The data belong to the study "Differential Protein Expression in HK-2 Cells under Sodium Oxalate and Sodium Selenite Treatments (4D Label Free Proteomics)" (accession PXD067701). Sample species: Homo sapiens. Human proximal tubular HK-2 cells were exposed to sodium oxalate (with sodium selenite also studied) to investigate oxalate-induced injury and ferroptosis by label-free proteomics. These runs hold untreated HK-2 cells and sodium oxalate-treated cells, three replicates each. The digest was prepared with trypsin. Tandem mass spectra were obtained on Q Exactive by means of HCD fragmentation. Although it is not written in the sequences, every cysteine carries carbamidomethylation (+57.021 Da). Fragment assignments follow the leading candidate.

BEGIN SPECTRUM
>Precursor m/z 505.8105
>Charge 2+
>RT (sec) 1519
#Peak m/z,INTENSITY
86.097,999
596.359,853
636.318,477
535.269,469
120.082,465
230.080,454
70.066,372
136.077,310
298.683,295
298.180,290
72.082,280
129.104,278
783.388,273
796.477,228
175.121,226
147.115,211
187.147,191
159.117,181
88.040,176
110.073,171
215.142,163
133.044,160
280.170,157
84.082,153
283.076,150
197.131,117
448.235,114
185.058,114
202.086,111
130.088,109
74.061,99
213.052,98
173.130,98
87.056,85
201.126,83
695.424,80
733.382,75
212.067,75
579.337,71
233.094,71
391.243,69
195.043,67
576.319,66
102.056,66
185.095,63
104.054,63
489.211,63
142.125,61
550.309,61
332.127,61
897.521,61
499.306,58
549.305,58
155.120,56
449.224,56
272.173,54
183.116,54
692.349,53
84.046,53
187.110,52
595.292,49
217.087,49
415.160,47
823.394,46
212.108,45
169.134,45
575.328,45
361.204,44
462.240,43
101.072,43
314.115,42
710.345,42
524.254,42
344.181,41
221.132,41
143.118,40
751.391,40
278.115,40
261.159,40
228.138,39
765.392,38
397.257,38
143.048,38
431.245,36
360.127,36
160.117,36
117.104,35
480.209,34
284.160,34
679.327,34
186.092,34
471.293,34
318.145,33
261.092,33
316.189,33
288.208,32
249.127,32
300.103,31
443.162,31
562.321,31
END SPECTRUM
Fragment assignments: 70.066 (immonium P), 72.082 (immonium V), 74.061 (immonium T), 86.097 (immonium L/I), 87.056 (immonium N), 175.121 (y1), 187.147 (a2), 197.131 (b2-H2O), 215.142 (b2), 288.208 (y2), 298.180 (b3-H2O), 298.683 (y5(2+)), 316.189 (b3), 499.306 (y4), 579.337 (y5-NH3), 596.359 (y5), 695.424 (y6), 796.477 (y7), 897.521 (y8)
Peptide call: ITTVPPNLR
Certainty: 0.99
Modifications: none
Elemental formula: C45H79N13O13
Monoisotopic mass: 1009.5920 Da
Matched intensity: 37%
Backbone bonds with an ion: 7 of 8
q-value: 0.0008
Source protein: Interleukin enhancer-binding factor 2 (ILF2, Q12905)
Taxon: Homo sapiens
Peptide ends: one end was not made by the enzyme
Residues whose order the peaks leave open: P6-N7